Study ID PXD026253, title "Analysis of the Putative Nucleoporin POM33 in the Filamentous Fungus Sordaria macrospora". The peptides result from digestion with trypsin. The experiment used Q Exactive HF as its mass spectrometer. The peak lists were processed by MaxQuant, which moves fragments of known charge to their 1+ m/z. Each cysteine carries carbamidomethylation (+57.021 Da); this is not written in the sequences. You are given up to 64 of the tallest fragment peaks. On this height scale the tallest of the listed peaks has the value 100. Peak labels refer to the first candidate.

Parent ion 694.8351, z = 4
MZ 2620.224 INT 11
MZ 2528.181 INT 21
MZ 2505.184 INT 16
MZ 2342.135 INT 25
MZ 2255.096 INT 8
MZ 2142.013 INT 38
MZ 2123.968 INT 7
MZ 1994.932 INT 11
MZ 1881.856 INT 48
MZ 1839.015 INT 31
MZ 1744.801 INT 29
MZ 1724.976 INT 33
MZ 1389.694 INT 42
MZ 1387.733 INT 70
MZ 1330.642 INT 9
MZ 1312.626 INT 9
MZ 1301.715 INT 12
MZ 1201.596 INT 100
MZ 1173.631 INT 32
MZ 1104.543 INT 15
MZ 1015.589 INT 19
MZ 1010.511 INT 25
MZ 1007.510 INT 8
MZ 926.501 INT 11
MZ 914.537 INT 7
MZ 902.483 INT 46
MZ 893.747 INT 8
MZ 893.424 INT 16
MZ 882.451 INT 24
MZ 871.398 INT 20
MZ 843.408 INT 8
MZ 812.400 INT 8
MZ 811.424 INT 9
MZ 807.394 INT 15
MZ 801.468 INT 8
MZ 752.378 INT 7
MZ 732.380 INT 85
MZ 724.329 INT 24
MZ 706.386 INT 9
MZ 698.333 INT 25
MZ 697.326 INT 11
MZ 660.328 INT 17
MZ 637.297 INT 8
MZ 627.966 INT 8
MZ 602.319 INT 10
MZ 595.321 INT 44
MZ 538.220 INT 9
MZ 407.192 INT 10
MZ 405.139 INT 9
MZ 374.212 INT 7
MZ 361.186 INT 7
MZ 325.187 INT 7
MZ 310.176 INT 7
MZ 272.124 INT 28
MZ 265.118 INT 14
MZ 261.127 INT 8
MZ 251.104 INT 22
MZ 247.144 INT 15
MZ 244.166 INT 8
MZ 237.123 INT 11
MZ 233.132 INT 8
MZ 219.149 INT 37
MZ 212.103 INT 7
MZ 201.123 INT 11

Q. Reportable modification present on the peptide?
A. None to report.

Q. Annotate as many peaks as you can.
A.
m/z 595.321: y5
m/z 732.380: y6
m/z 902.483: y8
m/z 1104.543: y10
m/z 1201.596: y11
m/z 1330.642: y12
m/z 1744.801: y15
m/z 1881.856: y16
m/z 627.966: y16+++
m/z 1994.932: y17
m/z 2142.013: y18
m/z 2255.096: y19
m/z 752.378: y19+++
m/z 2342.135: y20
m/z 2505.184: y21
m/z 2620.224: y22
m/z 272.124: b3
m/z 1312.626: y12-H2O
m/z 871.398: b15-H2O++
m/z 201.123: internal-SI
m/z 251.104: internal-YS

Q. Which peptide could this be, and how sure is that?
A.
1. VGDYSIFIHNWNEPSDGIHGYLSR (very high)

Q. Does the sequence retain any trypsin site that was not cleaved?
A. None present.